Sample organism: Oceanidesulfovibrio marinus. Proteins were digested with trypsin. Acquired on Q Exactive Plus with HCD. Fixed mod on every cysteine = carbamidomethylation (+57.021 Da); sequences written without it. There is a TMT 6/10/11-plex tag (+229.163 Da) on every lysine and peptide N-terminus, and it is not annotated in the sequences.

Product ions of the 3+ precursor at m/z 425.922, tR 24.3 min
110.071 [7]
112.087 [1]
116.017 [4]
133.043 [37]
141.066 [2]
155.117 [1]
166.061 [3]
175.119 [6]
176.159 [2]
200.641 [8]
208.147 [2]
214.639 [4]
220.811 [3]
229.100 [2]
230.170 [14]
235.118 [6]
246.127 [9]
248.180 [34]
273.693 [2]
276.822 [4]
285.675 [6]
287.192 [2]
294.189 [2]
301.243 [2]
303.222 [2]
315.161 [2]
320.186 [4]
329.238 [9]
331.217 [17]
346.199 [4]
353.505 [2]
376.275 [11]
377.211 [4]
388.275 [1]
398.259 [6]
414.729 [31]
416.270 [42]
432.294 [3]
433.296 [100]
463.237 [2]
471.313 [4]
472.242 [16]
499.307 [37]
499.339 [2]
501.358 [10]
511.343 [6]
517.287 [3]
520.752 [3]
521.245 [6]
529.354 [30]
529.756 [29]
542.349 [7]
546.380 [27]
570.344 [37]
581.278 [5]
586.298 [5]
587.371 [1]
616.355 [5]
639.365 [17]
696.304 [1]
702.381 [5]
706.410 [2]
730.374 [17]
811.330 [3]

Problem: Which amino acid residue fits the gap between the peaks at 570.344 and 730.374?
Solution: The two peaks differ by 160.030; this matches cysteine (C) with carbamidomethylation, residue mass 160.031.

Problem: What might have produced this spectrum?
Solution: TPAACLGK
Confidence: near certain

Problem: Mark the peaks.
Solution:
  133.04 imm C(cam)
  230.17 cleaved tag
  273.69 y3^2
  303.22 a1
  331.22 b1
  376.28 y1
  416.27 y2-17
  433.30 y2
  471.31 a3
  499.31 b3
  529.35 y3-17
  542.35 a4
  546.38 y3
  570.34 b4
  702.38 a5
  706.41 y4
  730.37 b5